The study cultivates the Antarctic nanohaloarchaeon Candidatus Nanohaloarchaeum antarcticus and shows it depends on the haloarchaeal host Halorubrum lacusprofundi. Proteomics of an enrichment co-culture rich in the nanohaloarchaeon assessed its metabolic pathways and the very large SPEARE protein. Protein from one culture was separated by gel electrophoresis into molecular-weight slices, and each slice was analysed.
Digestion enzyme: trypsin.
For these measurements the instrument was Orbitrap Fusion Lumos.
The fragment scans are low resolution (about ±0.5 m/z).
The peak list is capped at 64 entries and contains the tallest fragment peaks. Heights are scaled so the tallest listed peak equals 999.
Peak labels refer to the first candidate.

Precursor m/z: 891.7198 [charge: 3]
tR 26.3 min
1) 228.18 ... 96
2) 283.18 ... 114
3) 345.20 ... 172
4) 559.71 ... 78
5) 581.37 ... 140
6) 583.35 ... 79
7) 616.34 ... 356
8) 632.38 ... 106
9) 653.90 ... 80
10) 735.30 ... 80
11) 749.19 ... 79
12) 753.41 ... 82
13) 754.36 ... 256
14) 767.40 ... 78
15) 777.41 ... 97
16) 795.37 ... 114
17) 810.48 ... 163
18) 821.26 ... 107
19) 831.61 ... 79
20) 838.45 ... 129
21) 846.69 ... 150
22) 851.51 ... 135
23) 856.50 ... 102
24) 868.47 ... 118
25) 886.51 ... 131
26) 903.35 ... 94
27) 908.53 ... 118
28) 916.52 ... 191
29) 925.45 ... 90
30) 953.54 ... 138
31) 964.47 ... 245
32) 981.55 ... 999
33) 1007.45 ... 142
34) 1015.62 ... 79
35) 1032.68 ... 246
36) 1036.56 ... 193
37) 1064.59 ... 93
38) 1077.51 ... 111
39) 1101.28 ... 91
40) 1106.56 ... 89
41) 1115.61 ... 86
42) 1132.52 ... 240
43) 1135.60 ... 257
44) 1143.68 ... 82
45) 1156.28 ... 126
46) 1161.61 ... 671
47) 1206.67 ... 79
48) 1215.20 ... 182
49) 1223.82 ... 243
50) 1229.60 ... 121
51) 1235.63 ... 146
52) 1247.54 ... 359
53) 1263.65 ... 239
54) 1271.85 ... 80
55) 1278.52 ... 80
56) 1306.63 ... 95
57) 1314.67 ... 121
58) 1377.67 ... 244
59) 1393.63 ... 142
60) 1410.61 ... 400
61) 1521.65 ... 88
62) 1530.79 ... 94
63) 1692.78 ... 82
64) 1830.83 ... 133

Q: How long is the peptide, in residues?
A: It contains 24 residues.

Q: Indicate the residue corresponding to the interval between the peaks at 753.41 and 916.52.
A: Measured gap 163.11 versus residue mass 163.06: a match to tyrosine (Y).

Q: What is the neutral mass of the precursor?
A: With 1.00728 as the proton mass, (m/z − 1.00728) × 3 = 2672.138 Da.

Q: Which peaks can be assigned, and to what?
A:
- y3, 345.20
- y6, 616.34
- y7, 753.41
- y8, 916.52
- y10, 1132.52
- y11, 1247.54
- y12, 1410.61
- y15, 1692.78
- y22++, 1223.82
- b2, 228.18
- b7, 810.48
- b9, 981.55
- b11, 1135.60
- b12, 1263.65
- b12++, 632.38
- b21+++, 777.41
- y7-H2O, 735.30
- y11-H2O, 1229.60
- y13-NH3, 1521.65
- b9-NH3, 964.47
- b21-H2O++, 1156.28
- a9, 953.54

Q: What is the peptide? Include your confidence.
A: INPDRVDGNPGQYDTDYHPSSPDN
Est. probability: 0.99
Close rivals: none

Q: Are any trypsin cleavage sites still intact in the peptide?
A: The chain stayed uncut after R5, which makes 1.

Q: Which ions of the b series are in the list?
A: b2, b7, b9, b11, b12 and b21.

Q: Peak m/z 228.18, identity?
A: The ion b2 accounts for m/z 228.18: the first 2 residues (IN), charge 1+.